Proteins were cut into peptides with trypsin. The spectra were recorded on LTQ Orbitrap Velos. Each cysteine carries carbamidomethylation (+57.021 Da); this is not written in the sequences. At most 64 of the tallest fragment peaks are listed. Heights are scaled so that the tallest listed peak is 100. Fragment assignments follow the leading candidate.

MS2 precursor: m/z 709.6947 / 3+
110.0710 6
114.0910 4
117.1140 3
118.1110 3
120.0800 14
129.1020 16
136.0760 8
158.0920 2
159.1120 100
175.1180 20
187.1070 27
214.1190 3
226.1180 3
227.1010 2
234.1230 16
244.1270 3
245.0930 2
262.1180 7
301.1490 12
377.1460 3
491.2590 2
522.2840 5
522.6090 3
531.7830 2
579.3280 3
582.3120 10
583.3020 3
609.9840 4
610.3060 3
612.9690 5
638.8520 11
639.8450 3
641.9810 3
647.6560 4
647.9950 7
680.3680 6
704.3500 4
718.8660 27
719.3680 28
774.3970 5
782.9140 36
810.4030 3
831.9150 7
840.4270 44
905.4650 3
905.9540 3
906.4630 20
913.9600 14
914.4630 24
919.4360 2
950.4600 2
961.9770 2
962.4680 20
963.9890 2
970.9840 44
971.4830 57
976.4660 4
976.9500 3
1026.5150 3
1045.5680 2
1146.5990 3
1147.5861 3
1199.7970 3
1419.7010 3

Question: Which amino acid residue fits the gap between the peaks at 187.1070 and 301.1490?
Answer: They sit 114.0420 apart, and that matches asparagine (N) (residue mass 114.0429).

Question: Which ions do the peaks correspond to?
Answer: 175.1180 y1 | 579.3280 y5 | 680.3680 y6 | 906.4630 y8 | 531.7830 y9++ | 582.3120 y10++ | 638.8520 y11++ | 718.8660 y12++ | 782.9140 y13++ | 840.4270 y14++ | 913.9600 y15++ | 970.9840 y16++ | 647.6560 y16+++ | 187.1070 b2 | 301.1490 b3 | 158.0920 y1-NH3 | 491.2590 y4-NH3 | 1419.7010 y12-NH3 | 774.3970 y13-NH3++ | 831.9150 y14-NH3++ | 961.9770 y16-H2O++ | 962.4680 y16-NH3++ | 159.1120 a2 | 214.1190 internal-VN | 227.1010 internal-PE | 234.1230 internal-NF-CO | 244.1270 internal-DK | 262.1180 internal-NF | 377.1460 internal-NFD | 120.0800 immonium F | 136.0760 immonium Y | 647.9950 y16+++ 13C | 719.3680 y12++ 13C | 914.4630 y15++ 13C | 971.4830 y16++ 13C

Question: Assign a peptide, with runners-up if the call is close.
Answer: SVNFDKCITRPETAYGLR, 99%